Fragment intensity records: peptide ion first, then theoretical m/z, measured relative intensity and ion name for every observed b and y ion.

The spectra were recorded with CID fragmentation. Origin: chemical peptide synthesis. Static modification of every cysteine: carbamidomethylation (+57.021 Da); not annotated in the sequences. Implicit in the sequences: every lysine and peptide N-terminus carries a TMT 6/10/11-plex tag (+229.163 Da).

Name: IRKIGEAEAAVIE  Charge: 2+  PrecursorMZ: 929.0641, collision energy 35
499.355 1 b2
578.384 10 b6^2+
613.903 4 b7^2+
678.424 18 b8^2+
679.890 1 y11^2+
702.367 1 y7
713.943 33 b9^2+
749.461 95 b10^2+
757.941 3 y12^2+
798.995 100 b11^2+
831.409 1 y8
855.538 33 b12^2+
856.613 26 b3
888.431 7 y9
969.697 2 b4
1155.761 2 b6
1226.798 1 b7
1355.841 1 b8
1358.773 1 y11
1426.878 1 b9
1497.915 2 b10
1596.984 2 b11

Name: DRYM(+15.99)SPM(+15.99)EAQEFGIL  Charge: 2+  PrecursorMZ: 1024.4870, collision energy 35
345.197 25 b1
501.298 4 b2
636.284 17 b8^2+
664.362 4 b3
671.802 17 b9^2+
735.831 38 b10^2+
777.414 8 y7
800.353 75 b11^2+
811.397 17 b4
873.887 54 b12^2+
898.429 12 b5
902.398 100 b13^2+
906.457 4 y8
958.940 92 b14^2+
995.482 38 b6
1142.517 4 b7
1150.545 8 y10
1271.560 12 b8
1342.597 12 b9
1470.656 8 b10
1599.698 4 b11
1703.777 12 y14

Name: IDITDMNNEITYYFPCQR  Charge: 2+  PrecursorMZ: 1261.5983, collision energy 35
458.281 48 b2
560.261 52 y4
571.365 14 b3
672.413 11 b4
707.329 36 y5
745.840 1 y11^2+
787.440 100 b5
868.382 2 y13^2+
870.393 40 y6
918.480 15 b6
1032.523 15 b7
1033.456 34 y7
1090.475 1 y17^2+
1134.504 56 y8
1146.566 13 b8
1247.588 15 y9
1275.609 25 b9
1376.630 12 y10
1388.693 33 b10
1489.741 15 b11
1490.673 19 y11
1604.716 18 y12
1652.804 14 b12
1735.757 83 y13
1815.867 26 b13
1850.784 18 y14
1951.831 19 y15
1962.936 25 b14

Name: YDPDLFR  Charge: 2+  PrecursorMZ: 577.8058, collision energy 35
175.119 2 y1
393.234 2 b1
435.271 40 y3
508.260 100 b2
647.351 91 y5
720.340 36 b4
762.378 1 y6
833.424 7 b5
980.493 4 b6

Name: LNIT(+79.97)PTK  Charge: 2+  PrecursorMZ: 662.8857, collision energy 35
343.254 8 b1
376.276 18 y1
378.199 1 y4^2+
457.297 7 b2
477.323 2 y2
570.381 7 b3
574.376 100 y3
751.395 4 b4
848.448 2 b5
868.474 2 y5
949.496 3 b6
982.517 4 y6

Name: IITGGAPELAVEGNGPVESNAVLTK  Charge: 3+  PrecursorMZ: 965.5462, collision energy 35
343.254 8 b1
376.276 55 y1
456.338 10 b2
477.323 60 y2
545.819 5 y8^2+
557.386 9 b3
590.407 100 y3
595.353 2 y9^2+
614.407 5 b4
643.880 41 y10^2+
671.429 16 b5
672.390 35 y11^2+
689.476 44 y4
729.412 13 y12^2+
742.466 84 b6
757.922 57 y13^2+
760.513 31 y5
822.444 15 y14^2+
839.519 6 b7
871.978 6 y15^2+
874.556 36 y6
907.497 19 y16^2+
968.561 12 b8
1077.086 22 y19^2+
1081.646 23 b9
1090.631 41 y8
1141.115 3 y21^2+
1152.683 72 b10
1189.699 3 y9
1220.150 2 y23^2+
1251.751 88 b11
1276.692 6 y24^2+
1286.752 41 y10
1343.773 20 y11
1380.794 63 b12
1437.815 12 b13
1457.816 5 y12
1514.838 12 y13
1551.858 37 b14
1608.879 22 b15
1643.880 5 y14
1805.001 5 b17

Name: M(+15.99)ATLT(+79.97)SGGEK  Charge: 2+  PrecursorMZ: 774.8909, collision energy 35
376.276 24 y1
377.206 10 b1
448.243 5 b2
505.318 6 y2
549.290 8 b3
551.273 1 y8^2+
562.340 8 y3
586.792 4 y9^2+
619.361 18 y4
662.374 14 b4
706.393 100 y5
843.388 2 b5
887.407 5 y6
987.442 2 b7
1000.491 5 y7
1044.463 1 b8
1101.539 7 y8
1172.576 8 y9
1173.506 12 b9

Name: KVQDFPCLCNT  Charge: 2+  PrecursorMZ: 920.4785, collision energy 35
394.139 3 y3
507.223 2 y4
538.829 10 b5^2+
587.428 21 b1
667.254 35 y5
686.497 11 b2
723.913 33 b8^2+
764.307 40 y6
803.928 47 b9^2+
814.555 15 b3
860.949 100 b10^2+
911.375 23 y7
929.582 92 b4
1026.402 1 y8
1076.651 68 b5
1154.460 2 y9
1173.703 3 b6
1253.529 2 y10
1333.734 6 b7
1446.818 11 b8

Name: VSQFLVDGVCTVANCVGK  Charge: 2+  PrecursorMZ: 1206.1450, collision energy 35
376.276 27 y1
416.271 5 b2
433.297 14 y2
532.366 9 y3
544.329 18 b3
668.849 5 y10^2+
691.398 23 b4
692.396 14 y4
697.360 5 y11^2+
804.482 32 b5
806.439 14 y5
877.476 32 y6
903.550 27 b6
934.484 14 y15^2+
976.545 18 y7
998.513 9 y16^2+
1018.577 100 b7
1042.029 9 y17^2+
1075.599 23 b8
1077.592 23 y8
1174.667 100 b9
1237.623 27 y9
1334.698 9 b10
1336.691 5 y10
1393.713 95 y11
1435.745 5 b11
1508.740 36 y12
1534.814 14 b12
1605.851 5 b13
1607.808 14 y13
1719.894 5 b14
1720.892 14 y14
1978.993 5 b16

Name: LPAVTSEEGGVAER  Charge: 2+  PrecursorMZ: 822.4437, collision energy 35
343.254 25 b1
375.199 2 y3
511.344 4 b3
531.289 1 y5
588.310 13 y6
610.413 7 b4
651.320 4 y13^2+
711.460 6 b5
717.353 8 y7
798.492 3 b6
846.395 2 y8
927.535 7 b7
933.427 5 y9
1034.475 13 y10
1056.578 10 b8
1113.599 2 b9
1133.543 3 y11
1170.620 3 b10
1204.580 3 y12
1269.689 4 b11
1301.633 100 y13
1340.726 2 b12
1469.769 6 b13

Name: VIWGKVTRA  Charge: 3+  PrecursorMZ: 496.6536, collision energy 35
246.156 1 y2
329.239 33 b1
347.204 3 y3
402.269 2 y5^2+
430.779 15 y6^2+
442.323 30 b2
446.272 6 y4
521.844 100 b5^2+
523.819 42 y7^2+
571.379 67 b6^2+
580.361 73 y8^2+
621.902 68 b7^2+
628.402 5 b3
685.423 2 b4
699.953 1 b8^2+
860.552 4 y6
1046.631 3 y7
1159.715 1 y8

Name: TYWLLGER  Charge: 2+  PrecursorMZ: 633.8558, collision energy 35
304.162 4 y2
331.218 21 b1
361.183 10 y3
387.219 1 y6^2+
468.751 2 y7^2+
474.267 24 y4
494.281 22 b2
587.351 18 y5
680.361 49 b3
773.430 40 y6
793.445 100 b4
906.529 66 b5
936.494 46 y7
963.550 23 b6
1092.593 57 b7

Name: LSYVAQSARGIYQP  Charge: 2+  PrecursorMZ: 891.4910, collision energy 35
343.254 2 b1
430.286 3 b2
593.350 6 b3
603.346 3 b9^2+
631.856 2 b10^2+
688.398 7 b11^2+
692.418 6 b4
720.367 2 y13^2+
733.399 2 y6
763.455 5 b5
769.930 15 b12^2+
804.436 6 y7
833.959 100 b13^2+
978.546 1 b7
1019.527 3 y9
1049.583 1 b8
1090.564 5 y10
1189.632 5 y11
1205.684 2 b9
1352.696 2 y12
1375.790 2 b11
1439.728 5 y13
1538.853 3 b12

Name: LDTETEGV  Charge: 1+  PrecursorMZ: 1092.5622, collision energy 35
343.254 4 b1
458.281 34 b2
559.329 11 b3
688.371 43 b4
789.419 27 b5
918.462 100 b6
975.483 38 b7